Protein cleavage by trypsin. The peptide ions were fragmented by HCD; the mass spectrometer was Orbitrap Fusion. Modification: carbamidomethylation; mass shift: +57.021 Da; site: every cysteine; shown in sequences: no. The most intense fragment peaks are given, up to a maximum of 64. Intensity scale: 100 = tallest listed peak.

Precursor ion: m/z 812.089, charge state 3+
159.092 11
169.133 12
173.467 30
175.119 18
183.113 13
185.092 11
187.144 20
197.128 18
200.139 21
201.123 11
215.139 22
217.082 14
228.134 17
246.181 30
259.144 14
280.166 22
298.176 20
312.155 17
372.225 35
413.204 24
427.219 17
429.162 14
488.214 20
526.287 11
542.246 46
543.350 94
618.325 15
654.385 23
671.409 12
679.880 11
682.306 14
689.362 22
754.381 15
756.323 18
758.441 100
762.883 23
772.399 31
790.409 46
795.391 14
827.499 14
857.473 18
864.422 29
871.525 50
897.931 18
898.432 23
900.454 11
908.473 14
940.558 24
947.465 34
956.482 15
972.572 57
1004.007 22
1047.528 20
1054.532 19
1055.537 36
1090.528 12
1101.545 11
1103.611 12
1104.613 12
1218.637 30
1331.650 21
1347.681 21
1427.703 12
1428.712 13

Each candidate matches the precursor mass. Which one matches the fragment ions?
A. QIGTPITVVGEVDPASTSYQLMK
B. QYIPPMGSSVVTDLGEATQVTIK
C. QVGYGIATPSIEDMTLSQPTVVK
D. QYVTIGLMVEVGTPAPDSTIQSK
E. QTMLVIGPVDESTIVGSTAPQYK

QVGYGIATPSIEDMTLSQPTVVK, option C. How many b and y ions does each candidate match? 0 for A, 0 for B, 14 for C, 0 for D and 0 for E.

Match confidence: 0.99
Peak labels: {"internal SI-H2O": 183.113, "internal PS": 185.092, "a2": 200.139, "internal SI": 201.123, "y4-NH3++": 215.139, "b2": 228.134, "y2": 246.181, "internal PSI-H2O": 280.166, "internal PSI": 298.176, "internal PSIE": 427.219, "b5-NH3": 488.214, "internal PSIED": 542.246, "y5": 543.350, "b6": 618.325, "y6-NH3": 654.385, "y6": 671.409, "b7": 689.362, "y7": 758.441, "b8-H2O": 772.399, "b8": 790.409, "y8": 871.525, "y17-NH3++": 900.454, "b10-H2O": 956.482, "y9": 972.572, "y10": 1103.611, "y10 13C": 1104.613, "y11": 1218.637, "b13": 1331.650, "y12": 1347.681}
Looks chimeric with: VPSDGLFLIGEYEGK (2+, m/z 812.42): b2 197.128, y6 682.306, y7 795.391, y8 908.473, y9 1055.537, y13 1427.703